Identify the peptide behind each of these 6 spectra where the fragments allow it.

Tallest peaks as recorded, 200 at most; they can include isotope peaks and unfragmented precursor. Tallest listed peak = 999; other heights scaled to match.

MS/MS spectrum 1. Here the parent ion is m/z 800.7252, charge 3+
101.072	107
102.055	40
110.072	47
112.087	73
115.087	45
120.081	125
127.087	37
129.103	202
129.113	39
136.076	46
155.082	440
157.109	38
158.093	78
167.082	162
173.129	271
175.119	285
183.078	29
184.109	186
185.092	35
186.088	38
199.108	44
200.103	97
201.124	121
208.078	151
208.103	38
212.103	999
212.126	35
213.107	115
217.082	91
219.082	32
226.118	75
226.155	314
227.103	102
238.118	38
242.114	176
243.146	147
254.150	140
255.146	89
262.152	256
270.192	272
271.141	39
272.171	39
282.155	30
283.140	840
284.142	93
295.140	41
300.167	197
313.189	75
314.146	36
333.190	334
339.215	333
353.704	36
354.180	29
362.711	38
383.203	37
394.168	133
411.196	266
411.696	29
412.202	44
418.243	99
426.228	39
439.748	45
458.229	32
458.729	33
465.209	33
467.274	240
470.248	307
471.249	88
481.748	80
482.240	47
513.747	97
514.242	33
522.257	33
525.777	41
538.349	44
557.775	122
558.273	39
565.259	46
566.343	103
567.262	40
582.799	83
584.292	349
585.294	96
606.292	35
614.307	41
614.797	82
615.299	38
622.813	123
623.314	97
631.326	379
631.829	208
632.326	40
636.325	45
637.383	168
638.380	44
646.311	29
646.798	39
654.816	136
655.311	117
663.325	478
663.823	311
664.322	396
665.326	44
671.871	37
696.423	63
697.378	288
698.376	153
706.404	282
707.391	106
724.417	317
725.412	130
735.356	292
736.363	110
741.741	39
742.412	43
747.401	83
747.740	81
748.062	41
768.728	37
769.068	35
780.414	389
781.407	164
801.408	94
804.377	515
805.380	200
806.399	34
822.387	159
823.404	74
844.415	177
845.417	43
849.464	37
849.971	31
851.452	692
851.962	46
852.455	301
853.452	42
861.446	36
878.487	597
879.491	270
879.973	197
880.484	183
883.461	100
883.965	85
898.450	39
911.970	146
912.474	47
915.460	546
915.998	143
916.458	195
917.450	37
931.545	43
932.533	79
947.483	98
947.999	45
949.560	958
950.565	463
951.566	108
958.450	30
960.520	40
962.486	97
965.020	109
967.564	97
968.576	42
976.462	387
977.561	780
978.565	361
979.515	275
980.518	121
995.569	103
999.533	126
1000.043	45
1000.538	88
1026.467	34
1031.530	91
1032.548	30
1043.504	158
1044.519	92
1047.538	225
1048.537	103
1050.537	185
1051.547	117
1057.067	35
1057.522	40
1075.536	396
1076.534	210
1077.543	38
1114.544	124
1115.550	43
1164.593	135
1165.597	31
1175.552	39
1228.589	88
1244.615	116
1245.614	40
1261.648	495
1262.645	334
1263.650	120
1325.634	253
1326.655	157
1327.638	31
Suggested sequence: RLS(+79.97)QVASPGVPNAQAM(+15.99)LNHASR
Estimated confidence: 99%
Modifications: phosphorylation on S3 and oxidation on M16; Monoisotopic mass: 2399.1529 Da; Organism: Neurospora crassa; Measured neutral mass: 2399.154 Da
Annotated peaks: 175.119 y1, 262.152 y2, 333.190 y3, 470.248 y4, 584.292 y5, 697.378 y6, 844.415 y7, 458.229 y8²⁺, 1043.504 y9, 522.257 y9²⁺, 1114.544 y10, 557.775 y10²⁺, 1228.589 y11, 614.797 y11²⁺, 1325.634 y12, 663.325 y12²⁺, 270.192 b2, 735.356 b6, 822.387 b7, 976.462 b9, 1075.536 b10, 157.109 y1-H2O, 158.093 y1-NH3, 567.262 y5-NH3, 780.414 y7-CH4SO, 851.452 y8-CH4SO, 426.228 y8-CH4SO²⁺, 979.515 y9-CH4SO, 513.747 y9-NH3²⁺, 525.777 y10-CH4SO²⁺, 1164.593 y11-CH4SO, 582.799 y11-CH4SO²⁺, 606.292 y11-NH3²⁺, 1261.648 y12-CH4SO, 631.326 y12-CH4SO²⁺, 654.816 y12-NH3²⁺, 127.087 b2-NH3²⁺, 339.215 b3-H3PO4, 467.274 b4-H3PO4, 566.343 b5-H3PO4, 646.311 b5-H2O, 637.383 b6-H3PO4, 724.417 b7-H3PO4, 804.377 b7-H2O, 362.711 b7-H3PO4²⁺, 878.487 b9-H3PO4, 958.450 b9-H2O, 439.748 b9-H3PO4²⁺, 977.561 b10-H3PO4, 1057.522 b10-H2O, 129.113 a1, 1047.538 a10, 155.082 int(PG), 167.082 int(SP-H2O), 184.109 int(PN-CO), 185.092 int(SP), 186.088 int(NA), 200.103 int(AQ), 212.103 int(PN), 219.082 int(AM(+15.99)), 242.114 int(SPG), 254.150 int(PGV), 271.141 int(AQA), 283.140 int(PNA), 314.146 int(NAQ), 482.240 int(PNAQA), 101.072 imm Q, 110.072 imm H, 112.087 imm R-NH3, 213.107 int(PN) 13C, 284.142 int(PNA) 13C, 458.729 y8²⁺ 13C, 471.249 y4 13C, 558.273 y10²⁺ 13C, 585.294 y5 13C, 615.299 y11²⁺ 13C, 631.829 y12-CH4SO²⁺ 13C, 632.326 y12-CH4SO²⁺ 13C2, 663.823 y12²⁺ 13C, 664.322 y12²⁺ 13C2, 698.376 y6 13C, 736.363 b6 13C, 805.380 b7-H2O 13C, 845.417 y7 13C, 852.455 y8-CH4SO 13C, 853.452 y8-CH4SO 13C2, 879.491 b9-H3PO4 13C, 978.565 b10-H3PO4 13C, 980.518 y9-CH4SO 13C, 1048.537 a10 13C, 1076.534 b10 13C, 1077.543 b10 13C2, 1115.550 y10 13C, 1165.597 y11-CH4SO 13C, 1262.645 y12-CH4SO 13C, 1263.650 y12-CH4SO 13C2

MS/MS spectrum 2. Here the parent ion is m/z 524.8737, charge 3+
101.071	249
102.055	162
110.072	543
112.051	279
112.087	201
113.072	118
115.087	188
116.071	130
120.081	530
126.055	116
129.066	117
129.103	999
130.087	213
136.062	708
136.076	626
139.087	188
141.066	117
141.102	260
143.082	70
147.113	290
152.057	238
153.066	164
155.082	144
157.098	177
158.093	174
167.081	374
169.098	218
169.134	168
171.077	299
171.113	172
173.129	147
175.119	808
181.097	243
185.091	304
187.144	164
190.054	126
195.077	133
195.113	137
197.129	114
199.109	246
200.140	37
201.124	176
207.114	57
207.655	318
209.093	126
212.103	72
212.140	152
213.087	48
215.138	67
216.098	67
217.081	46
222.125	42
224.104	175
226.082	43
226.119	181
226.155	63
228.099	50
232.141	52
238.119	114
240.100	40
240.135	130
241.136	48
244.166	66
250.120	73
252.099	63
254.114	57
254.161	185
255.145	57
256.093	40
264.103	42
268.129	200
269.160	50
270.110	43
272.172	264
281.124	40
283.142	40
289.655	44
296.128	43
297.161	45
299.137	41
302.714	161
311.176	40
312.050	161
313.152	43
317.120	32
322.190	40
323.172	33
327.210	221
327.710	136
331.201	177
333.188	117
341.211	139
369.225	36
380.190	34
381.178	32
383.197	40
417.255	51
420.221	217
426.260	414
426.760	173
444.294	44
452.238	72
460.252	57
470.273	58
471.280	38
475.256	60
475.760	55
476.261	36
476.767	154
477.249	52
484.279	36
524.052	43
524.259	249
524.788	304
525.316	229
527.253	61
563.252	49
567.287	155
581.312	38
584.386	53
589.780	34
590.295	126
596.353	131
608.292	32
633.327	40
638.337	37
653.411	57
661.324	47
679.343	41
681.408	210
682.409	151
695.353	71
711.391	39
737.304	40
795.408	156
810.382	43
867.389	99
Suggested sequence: AGSEGS(+79.97)HGDGAFSTGR
Estimated confidence: 70%
Other possibilities: AGS(+79.97)EGSHGDGAFSTGR - 30%
These differ only in where the modification sits.
Organism: Neurospora crassa; Measured neutral mass: 1571.599 Da
Annotated peaks, assuming the first: 175.119 y1, 232.141 y2, 333.188 y3, 420.221 y4, 567.287 y5, 695.353 y7, 810.382 y8, 867.389 y9, 129.066 b2, 216.098 b3, 158.093 y1-NH3, 101.071 a2, 102.055 imm E, 110.072 imm H, 112.087 imm R-NH3, 120.081 imm F

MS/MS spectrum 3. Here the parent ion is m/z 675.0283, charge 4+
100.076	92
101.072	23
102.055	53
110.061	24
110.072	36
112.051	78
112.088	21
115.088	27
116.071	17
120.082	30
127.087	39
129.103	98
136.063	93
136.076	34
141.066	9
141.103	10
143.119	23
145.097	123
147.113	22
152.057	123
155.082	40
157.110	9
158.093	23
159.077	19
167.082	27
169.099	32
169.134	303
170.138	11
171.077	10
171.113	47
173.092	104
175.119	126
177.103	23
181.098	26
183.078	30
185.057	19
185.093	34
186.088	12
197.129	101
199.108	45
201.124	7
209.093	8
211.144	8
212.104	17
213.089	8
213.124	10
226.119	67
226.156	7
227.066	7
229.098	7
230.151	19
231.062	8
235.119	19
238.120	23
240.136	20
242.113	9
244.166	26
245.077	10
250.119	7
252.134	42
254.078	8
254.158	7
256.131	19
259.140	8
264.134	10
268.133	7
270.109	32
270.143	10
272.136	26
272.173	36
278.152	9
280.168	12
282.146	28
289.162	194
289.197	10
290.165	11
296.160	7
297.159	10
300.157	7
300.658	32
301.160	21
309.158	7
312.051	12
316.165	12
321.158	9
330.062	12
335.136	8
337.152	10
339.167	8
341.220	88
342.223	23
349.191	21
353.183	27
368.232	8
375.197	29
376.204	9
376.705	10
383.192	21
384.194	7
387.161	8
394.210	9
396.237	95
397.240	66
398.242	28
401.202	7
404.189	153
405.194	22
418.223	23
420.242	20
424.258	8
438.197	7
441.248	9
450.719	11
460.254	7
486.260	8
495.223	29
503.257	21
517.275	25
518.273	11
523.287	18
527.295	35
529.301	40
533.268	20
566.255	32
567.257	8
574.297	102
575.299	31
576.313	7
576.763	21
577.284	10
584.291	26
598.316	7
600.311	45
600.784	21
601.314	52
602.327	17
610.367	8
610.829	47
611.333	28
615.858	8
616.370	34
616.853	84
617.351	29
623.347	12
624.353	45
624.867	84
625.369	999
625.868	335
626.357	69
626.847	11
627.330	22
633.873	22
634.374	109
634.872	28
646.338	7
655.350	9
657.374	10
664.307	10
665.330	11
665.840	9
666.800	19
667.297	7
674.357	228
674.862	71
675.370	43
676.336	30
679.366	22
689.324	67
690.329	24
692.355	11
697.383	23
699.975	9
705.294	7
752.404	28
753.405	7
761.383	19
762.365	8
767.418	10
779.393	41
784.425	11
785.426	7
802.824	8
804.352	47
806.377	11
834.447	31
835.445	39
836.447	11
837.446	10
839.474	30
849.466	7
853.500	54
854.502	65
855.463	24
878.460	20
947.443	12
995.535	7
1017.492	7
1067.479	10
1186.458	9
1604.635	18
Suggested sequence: ATPVPTTTKPAS(+79.97)YS(+79.97)SDEDDGIDNR
Estimated confidence: 10%
Other possibilities: ATPVPTTTKPAS(+79.97)YSS(+79.97)DEDDGIDNR - 10%; ATPVPTTTKPASYS(+79.97)S(+79.97)DEDDGIDNR - 10%; none of these - 70%
These differ only in where the modification sits.
Measured neutral mass: 2696.084 Da
Annotated peaks, assuming the first: 175.119 y1, 289.162 y2, 404.189 y3, 517.275 y4, 259.140 y4²⁺, 574.297 y5, 689.324 y6, 804.352 y7, 173.092 b2, 270.143 b3, 157.110 y1-H2O, 158.093 y1-NH3, 272.136 y2-NH3, 387.161 y3-NH3, 155.082 b2-H2O, 252.134 b3-H2O, 145.097 a2, 102.055 imm E, 112.088 imm R-NH3, 136.076 imm Y, 290.165 y2 13C, 405.194 y3 13C, 575.299 y5 13C, 690.329 y6 13C

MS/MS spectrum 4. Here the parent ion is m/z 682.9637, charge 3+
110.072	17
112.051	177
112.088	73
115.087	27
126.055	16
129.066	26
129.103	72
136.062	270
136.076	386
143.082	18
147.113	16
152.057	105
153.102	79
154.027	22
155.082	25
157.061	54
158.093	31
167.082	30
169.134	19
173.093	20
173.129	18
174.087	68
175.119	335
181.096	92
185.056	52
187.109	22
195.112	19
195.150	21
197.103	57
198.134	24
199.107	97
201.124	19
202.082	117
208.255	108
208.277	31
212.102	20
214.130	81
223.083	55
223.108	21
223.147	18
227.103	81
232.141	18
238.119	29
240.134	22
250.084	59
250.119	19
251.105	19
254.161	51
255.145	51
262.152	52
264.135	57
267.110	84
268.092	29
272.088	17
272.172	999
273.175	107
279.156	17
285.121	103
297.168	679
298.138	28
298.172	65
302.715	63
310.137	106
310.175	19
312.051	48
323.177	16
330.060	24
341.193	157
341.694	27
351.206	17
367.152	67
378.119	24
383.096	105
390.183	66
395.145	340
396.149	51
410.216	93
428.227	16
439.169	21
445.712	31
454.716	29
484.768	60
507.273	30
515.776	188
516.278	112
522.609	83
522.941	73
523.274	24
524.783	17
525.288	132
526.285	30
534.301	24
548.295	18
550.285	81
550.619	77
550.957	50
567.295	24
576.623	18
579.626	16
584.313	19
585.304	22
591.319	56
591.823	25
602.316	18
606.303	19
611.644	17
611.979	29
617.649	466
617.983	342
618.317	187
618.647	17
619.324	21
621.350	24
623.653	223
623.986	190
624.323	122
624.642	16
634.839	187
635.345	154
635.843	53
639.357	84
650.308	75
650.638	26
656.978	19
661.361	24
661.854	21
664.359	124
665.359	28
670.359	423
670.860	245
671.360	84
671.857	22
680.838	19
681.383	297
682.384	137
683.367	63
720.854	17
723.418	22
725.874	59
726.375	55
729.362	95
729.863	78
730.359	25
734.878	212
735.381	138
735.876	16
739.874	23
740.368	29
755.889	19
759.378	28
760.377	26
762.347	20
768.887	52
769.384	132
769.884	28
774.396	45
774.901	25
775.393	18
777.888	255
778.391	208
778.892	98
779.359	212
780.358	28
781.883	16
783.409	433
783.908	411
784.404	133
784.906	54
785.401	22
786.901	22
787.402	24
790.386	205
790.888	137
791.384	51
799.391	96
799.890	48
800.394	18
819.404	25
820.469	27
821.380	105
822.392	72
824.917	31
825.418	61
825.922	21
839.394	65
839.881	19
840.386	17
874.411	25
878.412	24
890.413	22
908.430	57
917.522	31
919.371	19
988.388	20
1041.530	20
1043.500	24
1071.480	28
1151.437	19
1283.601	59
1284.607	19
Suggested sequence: GRT(+79.97)PPGASDSYVPSRS(+79.97)PR
Estimated confidence: 95%
Modifications: phosphorylation on T3 and phosphorylation on S16; Monoisotopic mass: 2045.8721 Da; Organism: Neurospora crassa; Measured neutral mass: 2045.869 Da
Annotated peaks: 175.119 y1, 272.172 y2, 439.169 y3, 298.138 y4²⁺, 779.359 y6, 390.183 y6²⁺, 878.412 y7, 214.130 b2, 395.145 b3, 919.371 b9, 158.093 y1-NH3, 254.161 y2-H2O, 255.145 y2-NH3, 341.193 y3-H3PO4, 515.776 y9-H3PO4²⁺, 680.838 y13-H3PO4²⁺, 729.362 y14-H3PO4²⁺, 777.888 y15-H3PO4²⁺, 197.103 b2-NH3, 297.168 b3-H3PO4, 378.119 b3-NH3, 548.295 b6-H3PO4, 310.175 b7-H3PO4²⁺, 821.380 b9-H3PO4, 908.430 b10-H3PO4, 988.388 b10-H2O, 454.716 b10-H3PO4²⁺, 1071.480 b11-H3PO4, 1151.437 b11-H2O, 367.152 a3, 650.308 precursor-H3PO4³⁺, 129.066 int(GA), 155.082 int(PG), 195.112 int(PP), 223.108 int(SY-CO), 251.105 int(SY), 112.088 imm R-NH3, 136.076 imm Y, 273.175 y2 13C, 298.172 b3-H3PO4 13C, 396.149 b3 13C, 516.278 y9-H3PO4²⁺ 13C, 650.638 precursor-H3PO4³⁺ 13C, 729.863 y14-H3PO4²⁺ 13C, 730.359 y14-H3PO4²⁺ 13C2, 778.391 y15-H3PO4²⁺ 13C, 778.892 y15-H3PO4²⁺ 13C2, 780.358 y6 13C

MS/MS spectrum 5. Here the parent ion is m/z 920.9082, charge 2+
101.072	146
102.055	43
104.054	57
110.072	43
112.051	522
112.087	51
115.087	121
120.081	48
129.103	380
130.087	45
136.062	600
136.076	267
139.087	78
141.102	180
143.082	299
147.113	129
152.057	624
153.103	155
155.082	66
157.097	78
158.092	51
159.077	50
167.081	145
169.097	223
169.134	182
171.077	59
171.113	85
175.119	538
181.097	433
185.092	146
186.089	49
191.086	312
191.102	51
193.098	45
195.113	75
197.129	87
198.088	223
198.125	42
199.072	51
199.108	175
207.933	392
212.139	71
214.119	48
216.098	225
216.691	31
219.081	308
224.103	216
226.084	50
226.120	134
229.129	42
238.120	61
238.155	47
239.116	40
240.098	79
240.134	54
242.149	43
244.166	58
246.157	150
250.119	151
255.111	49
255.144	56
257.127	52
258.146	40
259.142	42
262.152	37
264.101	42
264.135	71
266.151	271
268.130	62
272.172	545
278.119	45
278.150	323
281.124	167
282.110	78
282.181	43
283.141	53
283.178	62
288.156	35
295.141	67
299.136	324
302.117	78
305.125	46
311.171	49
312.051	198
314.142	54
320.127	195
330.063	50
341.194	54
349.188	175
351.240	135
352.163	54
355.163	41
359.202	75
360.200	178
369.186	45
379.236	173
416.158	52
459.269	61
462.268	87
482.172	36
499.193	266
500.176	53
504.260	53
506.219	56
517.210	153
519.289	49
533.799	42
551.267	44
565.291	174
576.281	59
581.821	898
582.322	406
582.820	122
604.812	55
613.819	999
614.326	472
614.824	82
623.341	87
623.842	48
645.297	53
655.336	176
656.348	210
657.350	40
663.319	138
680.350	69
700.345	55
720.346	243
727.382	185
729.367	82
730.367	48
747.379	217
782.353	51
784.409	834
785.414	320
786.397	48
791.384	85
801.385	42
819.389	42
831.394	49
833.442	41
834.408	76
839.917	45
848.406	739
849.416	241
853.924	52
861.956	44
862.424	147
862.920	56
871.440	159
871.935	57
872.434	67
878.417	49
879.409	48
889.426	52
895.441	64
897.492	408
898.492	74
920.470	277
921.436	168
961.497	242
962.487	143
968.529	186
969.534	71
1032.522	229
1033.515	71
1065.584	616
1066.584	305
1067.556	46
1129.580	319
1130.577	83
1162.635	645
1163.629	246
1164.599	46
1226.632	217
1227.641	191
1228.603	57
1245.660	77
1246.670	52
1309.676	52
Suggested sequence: SMTNT(+79.97)PPALGAGGM(+15.99)VNAR
Estimated confidence: 98%
Modifications: phosphorylation on T5 and oxidation on M14; Monoisotopic mass: 1839.8009 Da; Organism: Neurospora crassa; Measured neutral mass: 1839.802 Da
Annotated peaks: 175.119 y1, 246.157 y2, 360.200 y3, 459.269 y4, 663.319 y6, 720.346 y7, 791.384 y8, 848.406 y9, 961.497 y10, 1032.522 y11, 1129.580 y12, 565.291 y12²⁺, 1226.632 y13, 613.819 y13²⁺, 219.081 b2, 320.127 b3, 158.092 y1-NH3, 229.129 y2-NH3, 656.348 y7-CH4SO, 727.382 y8-CH4SO, 784.409 y9-CH4SO, 897.492 y10-CH4SO, 968.529 y11-CH4SO, 1065.584 y12-CH4SO, 1162.635 y13-CH4SO, 581.821 y13-CH4SO²⁺, 1309.676 y14-H3PO4, 655.336 y14-H3PO4²⁺, 302.117 b3-H2O, 416.158 b4-H2O, 517.210 b5-H3PO4, 782.353 b8-H3PO4, 895.441 b9-H3PO4, 191.086 a2, 186.089 int(GAG), 242.149 int(ALG), 266.151 int(PPA), 282.181 int(PAL), 379.236 int(PPAL), 104.054 imm M, 112.087 imm R-NH3, 582.322 y13-CH4SO²⁺ 13C, 582.820 y13-CH4SO²⁺ 13C2, 614.326 y13²⁺ 13C, 614.824 y13²⁺ 13C2, 657.350 y7-CH4SO 13C, 785.414 y9-CH4SO 13C, 849.416 y9 13C, 898.492 y10-CH4SO 13C, 969.534 y11-CH4SO 13C, 1066.584 y12-CH4SO 13C, 1130.577 y12 13C, 1163.629 y13-CH4SO 13C, 1227.641 y13 13C

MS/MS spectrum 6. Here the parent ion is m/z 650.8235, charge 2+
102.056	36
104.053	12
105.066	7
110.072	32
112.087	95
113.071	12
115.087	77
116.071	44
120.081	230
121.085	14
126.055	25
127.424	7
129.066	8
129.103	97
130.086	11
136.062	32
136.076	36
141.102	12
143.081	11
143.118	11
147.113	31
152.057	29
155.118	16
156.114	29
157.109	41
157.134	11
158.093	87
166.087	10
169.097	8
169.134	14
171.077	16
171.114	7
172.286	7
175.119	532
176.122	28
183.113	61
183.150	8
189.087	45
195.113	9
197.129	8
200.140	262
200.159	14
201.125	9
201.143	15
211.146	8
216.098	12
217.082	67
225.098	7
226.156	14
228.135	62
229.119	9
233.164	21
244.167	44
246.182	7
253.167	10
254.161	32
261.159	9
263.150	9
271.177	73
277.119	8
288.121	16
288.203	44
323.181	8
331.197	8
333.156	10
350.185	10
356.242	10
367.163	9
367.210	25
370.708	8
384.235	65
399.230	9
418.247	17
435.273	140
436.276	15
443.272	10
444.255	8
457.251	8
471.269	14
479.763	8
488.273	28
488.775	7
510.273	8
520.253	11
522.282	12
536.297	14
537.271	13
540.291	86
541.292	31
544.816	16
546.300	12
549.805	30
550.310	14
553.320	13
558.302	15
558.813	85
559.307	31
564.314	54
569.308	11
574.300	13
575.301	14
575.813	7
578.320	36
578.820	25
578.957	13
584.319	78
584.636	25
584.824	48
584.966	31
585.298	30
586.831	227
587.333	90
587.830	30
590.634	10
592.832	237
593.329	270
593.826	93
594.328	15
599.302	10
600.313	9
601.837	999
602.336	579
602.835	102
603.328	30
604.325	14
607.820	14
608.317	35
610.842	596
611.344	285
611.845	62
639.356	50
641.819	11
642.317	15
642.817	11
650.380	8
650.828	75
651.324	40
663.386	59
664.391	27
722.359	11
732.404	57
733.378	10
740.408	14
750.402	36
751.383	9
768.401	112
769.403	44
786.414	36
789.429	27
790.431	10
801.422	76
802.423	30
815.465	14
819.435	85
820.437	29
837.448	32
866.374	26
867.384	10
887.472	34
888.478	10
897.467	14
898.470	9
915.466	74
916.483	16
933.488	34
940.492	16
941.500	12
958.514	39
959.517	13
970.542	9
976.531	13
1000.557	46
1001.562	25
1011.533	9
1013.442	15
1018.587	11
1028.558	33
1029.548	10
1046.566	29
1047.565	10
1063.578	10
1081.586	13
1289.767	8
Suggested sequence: NIRSS(+79.97)VEFLR
Estimated confidence: 90%
Other possibilities: NIRS(+79.97)SVEFLR - 5%
These differ only in where the modification sits.
Modifications: phosphorylation on S5; Monoisotopic mass: 1299.6337 Da; Organism: Neurospora crassa; Measured neutral mass: 1299.632 Da
Annotated peaks, assuming the first: 175.119 y1, 288.203 y2, 435.273 y3, 564.314 y4, 663.386 y5, 537.271 y8²⁺, 228.135 b2, 384.235 b3, 471.269 b4, 866.374 b7, 1013.442 b8, 157.109 y1-H2O, 158.093 y1-NH3, 271.177 y2-NH3, 418.247 y3-NH3, 546.300 y4-H2O, 732.404 y6-H3PO4, 819.435 y7-H3PO4, 488.273 y8-H3PO4²⁺, 544.816 y9-H3PO4²⁺, 585.298 y9-NH3²⁺, 367.210 b3-NH3, 540.291 b5-H3PO4, 639.356 b6-H3PO4, 768.401 b7-H3PO4, 915.466 b8-H3PO4, 1028.558 b9-H3PO4, 200.140 a2, 356.242 a3, 443.272 a4, 601.837 precursor-H3PO4²⁺, 641.819 precursor-H2O²⁺, 642.317 precursor-NH3²⁺, 650.828 precursor²⁺, 201.125 int(VE-CO), 229.119 int(VE), 233.164 int(FL-CO), 261.159 int(FL), 277.119 int(EF), 102.056 imm E, 112.087 imm R-NH3, 120.081 imm F, 121.085 imm F 13C, 176.122 y1 13C, 201.143 a2 13C, 436.276 y3 13C, 488.775 y8-H3PO4²⁺ 13C, 541.292 b5-H3PO4 13C, 602.336 precursor-H3PO4²⁺ 13C, 602.835 precursor-H3PO4²⁺ 13C2, 642.817 precursor-NH3²⁺ 13C, 651.324 precursor²⁺ 13C, 664.391 y5 13C, 769.403 b7-H3PO4 13C, 820.437 y7-H3PO4 13C, 867.384 b7 13C

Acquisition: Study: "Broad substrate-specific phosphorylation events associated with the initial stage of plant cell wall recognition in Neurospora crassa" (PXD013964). The sample material stems from Neurospora crassa. Cleavage enzyme: trypsin. These spectra were measured on Q Exactive.